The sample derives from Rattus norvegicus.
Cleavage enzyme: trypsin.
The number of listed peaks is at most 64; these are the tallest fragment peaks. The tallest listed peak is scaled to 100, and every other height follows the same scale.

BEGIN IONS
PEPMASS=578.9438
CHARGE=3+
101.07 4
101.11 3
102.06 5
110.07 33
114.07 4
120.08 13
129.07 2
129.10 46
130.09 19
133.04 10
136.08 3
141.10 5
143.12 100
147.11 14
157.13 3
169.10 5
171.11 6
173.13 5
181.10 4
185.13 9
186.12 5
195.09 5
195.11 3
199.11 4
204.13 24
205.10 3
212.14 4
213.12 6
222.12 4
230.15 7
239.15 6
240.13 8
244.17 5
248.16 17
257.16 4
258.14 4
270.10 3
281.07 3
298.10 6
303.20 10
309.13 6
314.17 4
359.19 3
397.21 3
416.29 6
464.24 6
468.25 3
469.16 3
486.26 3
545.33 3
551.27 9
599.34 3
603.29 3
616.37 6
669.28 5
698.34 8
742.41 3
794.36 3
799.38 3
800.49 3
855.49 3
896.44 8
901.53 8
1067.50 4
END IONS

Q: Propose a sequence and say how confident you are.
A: (+57.02)-ISLC(+57.02)HGNPTFSSETK
P(correct): 90%
Competing matches: none

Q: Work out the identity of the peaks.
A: 147.11 y1 | 248.16 y2 | 464.24 y4 | 551.27 y5 | 698.34 y6 | 799.38 y7 | 896.44 y8 | 1067.50 y10 | 171.11 b1 | 258.14 b2 | 129.10 y1-H2O | 130.09 y1-NH3 | 359.19 y3-H2O | 240.13 b2-H2O | 143.12 a1 | 230.15 a2 | 181.10 internal PT-H2O | 195.09 internal HG | 199.11 internal PT | 270.10 internal C(+57.02)H-CO | 298.10 internal C(+57.02)H | 309.13 internal HGN | 469.16 internal C(+57.02)HGN | 101.11 K immonium | 102.06 E immonium | 110.07 H immonium | 120.08 F immonium | 133.04 C(cam) immonium

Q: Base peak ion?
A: The peak at m/z 143.12 is a1: the first residue (I), charge 1+, minus CO.

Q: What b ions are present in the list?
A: b1 and b2.